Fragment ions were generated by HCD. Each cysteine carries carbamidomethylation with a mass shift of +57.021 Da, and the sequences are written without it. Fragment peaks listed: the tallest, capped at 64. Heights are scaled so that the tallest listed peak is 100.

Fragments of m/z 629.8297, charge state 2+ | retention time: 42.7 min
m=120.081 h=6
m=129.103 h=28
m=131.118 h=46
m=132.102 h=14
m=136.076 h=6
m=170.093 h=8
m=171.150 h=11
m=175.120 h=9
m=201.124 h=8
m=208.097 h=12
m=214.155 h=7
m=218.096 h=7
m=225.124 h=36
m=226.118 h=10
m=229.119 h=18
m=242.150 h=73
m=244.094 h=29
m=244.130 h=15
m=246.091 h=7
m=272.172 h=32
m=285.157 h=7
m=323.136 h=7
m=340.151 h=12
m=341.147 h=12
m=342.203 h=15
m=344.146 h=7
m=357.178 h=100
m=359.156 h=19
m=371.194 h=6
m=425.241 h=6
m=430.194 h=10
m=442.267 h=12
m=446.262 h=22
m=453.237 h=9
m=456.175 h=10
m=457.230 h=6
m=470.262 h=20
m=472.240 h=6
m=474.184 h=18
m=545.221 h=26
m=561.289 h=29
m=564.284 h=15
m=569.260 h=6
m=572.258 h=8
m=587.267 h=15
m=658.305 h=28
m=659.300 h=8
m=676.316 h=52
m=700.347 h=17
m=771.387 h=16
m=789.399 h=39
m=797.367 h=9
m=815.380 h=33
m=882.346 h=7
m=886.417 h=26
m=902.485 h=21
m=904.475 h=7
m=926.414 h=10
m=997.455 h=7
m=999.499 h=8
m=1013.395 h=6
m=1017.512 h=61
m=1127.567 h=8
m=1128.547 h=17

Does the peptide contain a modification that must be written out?
No, none.

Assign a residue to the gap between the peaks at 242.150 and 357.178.
Observed difference: 115.028. Matching residue: aspartate (D). Residue mass: 115.027.

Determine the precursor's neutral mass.
Applying (m/z − 1.00728) × 2 yields 1257.645 Da.

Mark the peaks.
132.102 = y1 +L, 446.262 = y4 +KDA, 561.289 = y5 +D, 676.316 = y6 +D, 789.399 = y7 +I, 902.485 = y8 +L, 1017.512 = y9 +D, 242.150 = b2 +IQ, 357.178 = b3 +D, 470.262 = b4 +L, 1127.567 = b10, 564.284 = b10^2, 658.305 = y6-18, 771.387 = y7-18, 999.499 = y9-18, 1128.547 = y10-17, 225.124 = b2-17, 340.151 = b3-17, 453.237 = b4-17, 214.155 = a2, 442.267 = a4, 201.124 = int(DL-28), 229.119 = int(DL), 244.094 = int(QD), 244.130 = int(DK), 342.203 = int(DLI), 344.146 = int(IDD), 359.156 = int(DDK), 430.194 = int(DKDA), 457.230 = int(DLID), 472.240 = int(IDDK), 474.184 = int(DDKD)

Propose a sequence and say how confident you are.
* IQDLIDDKDAL [99%]

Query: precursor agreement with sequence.
Calculated m/z: 629.8299; error: -0.3 ppm.

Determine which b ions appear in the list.
b2, b3, b4 and b10.